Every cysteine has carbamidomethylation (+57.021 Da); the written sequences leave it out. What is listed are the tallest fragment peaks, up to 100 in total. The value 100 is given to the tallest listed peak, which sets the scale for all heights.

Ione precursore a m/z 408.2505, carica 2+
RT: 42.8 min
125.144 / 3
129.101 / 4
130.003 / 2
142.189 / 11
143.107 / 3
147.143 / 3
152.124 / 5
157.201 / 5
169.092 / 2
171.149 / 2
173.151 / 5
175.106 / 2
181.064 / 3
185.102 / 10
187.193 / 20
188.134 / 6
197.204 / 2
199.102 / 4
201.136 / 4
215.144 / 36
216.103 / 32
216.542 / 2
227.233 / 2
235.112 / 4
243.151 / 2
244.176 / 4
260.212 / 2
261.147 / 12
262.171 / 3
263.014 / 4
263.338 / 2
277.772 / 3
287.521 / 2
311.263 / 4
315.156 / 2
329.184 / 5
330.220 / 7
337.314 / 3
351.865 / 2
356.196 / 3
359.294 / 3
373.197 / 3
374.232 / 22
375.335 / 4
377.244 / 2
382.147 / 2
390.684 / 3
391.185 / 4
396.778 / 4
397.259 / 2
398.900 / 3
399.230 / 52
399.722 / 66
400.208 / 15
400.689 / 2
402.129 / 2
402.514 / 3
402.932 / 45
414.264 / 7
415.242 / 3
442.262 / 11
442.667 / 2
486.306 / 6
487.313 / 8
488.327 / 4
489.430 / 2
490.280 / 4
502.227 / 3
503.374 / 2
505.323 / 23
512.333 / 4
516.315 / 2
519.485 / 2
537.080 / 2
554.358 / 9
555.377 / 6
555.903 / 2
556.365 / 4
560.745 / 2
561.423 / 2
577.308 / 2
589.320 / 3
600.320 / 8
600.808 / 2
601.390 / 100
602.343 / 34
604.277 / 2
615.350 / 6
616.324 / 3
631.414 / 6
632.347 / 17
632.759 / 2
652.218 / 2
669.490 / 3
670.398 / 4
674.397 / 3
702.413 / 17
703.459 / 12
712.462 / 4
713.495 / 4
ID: LTNILNK, 99%
Modifications: none
Calculated mass: 814.4913 Da
Share of listed intensity explained: 42%
Bond coverage: 5 of 6
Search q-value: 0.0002
Species: Prymnesium parvum
Residues whose order the peaks leave open: N6-K7
Ions assigned:
129.101  y1-18
215.144  b2
261.147  y2
329.184  b3
374.232  y3
399.230  precursor-18(2+)
399.722  precursor-17(2+)
414.264  a4
442.262  b4
487.313  y4
601.390  y5
702.413  y6

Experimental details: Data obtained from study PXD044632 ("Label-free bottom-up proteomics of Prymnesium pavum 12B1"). Sample source (organism): Prymnesium parvum. The sample: strain: 12B1; material: lyophilized cell pellet; extract: tryptic peptides (urea/SDS lysate). Cleaved with trypsin. Spectra were recorded on Orbitrap Fusion using CID fragmentation.